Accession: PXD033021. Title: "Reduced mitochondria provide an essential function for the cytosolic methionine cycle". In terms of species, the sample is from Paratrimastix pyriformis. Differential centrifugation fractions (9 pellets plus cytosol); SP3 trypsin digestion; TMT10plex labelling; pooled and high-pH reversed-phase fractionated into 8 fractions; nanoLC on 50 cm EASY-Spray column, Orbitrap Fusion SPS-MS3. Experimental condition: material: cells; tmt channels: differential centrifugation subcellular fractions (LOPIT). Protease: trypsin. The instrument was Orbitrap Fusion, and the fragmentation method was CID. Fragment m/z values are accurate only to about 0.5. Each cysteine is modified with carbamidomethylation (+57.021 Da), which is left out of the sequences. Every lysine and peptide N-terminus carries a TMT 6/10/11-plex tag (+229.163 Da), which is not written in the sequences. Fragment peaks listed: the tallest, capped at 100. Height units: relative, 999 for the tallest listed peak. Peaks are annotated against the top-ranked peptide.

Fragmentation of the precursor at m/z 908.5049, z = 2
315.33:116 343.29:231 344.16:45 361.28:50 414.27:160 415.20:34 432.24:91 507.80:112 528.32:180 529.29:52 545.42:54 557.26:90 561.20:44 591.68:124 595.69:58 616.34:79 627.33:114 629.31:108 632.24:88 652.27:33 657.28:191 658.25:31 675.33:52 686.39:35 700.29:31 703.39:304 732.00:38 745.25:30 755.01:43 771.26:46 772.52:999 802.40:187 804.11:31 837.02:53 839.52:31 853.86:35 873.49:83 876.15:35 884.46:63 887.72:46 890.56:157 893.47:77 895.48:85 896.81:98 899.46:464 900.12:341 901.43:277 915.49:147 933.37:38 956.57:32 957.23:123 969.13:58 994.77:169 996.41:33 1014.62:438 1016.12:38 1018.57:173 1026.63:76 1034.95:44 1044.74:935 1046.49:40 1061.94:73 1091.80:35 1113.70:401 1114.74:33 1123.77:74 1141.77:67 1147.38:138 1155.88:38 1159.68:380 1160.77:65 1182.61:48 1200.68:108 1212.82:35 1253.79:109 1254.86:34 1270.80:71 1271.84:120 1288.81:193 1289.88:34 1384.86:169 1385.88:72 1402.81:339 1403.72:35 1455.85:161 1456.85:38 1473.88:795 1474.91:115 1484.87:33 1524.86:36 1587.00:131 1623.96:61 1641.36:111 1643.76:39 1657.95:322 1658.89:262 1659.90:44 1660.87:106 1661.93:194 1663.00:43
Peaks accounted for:
361.28 → y3
432.24 → y4
545.42 → y5
616.34 → y6
703.39 → y7
802.40 → y8
915.49 → y9
1044.74 → y10
1159.68 → y11
1288.81 → y12
1402.81 → y13
1473.88 → y14
343.29 → b1
414.27 → b2
528.32 → b3
657.28 → b4
772.52 → b5
901.43 → b6
1014.62 → b7
1113.70 → b8
1200.68 → b9
1271.84 → b10
1384.86 → b11
1455.85 → b12
686.39 → y7-NH3
1026.63 → y10-H2O
1141.77 → y11-H2O
1270.80 → y12-H2O
884.46 → b6-NH3
1182.61 → b9-H2O
1253.79 → b10-H2O
1524.86 → b13-H2O
1623.96 → b14-H2O
315.33 → a1
629.31 → a4
873.49 → a6
899.46 → p-H2O++
529.29 → b3 iso1
658.25 → b4 iso1
1114.74 → b8 iso1
1160.77 → y11 iso1
1254.86 → b10-H2O iso1
1289.88 → y12 iso1
1403.72 → y13 iso1
1474.91 → y14 iso1
Best hit: IANEDELVSALASVR [99%]
PTMs: only the fixed ones; Molecular formula: C75[13C]4H135N20[15N]O27; Calculated monoisotopic mass: 1814.9941 Da; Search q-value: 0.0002; Source protein: EGF domain-specific O-linked N-acetylglucosamine transferase (PAPYR_4197, A0ABQ8UQH9); Precursor neutral mass: 1814.995 Da; Residues whose order the peaks leave open: S13-R15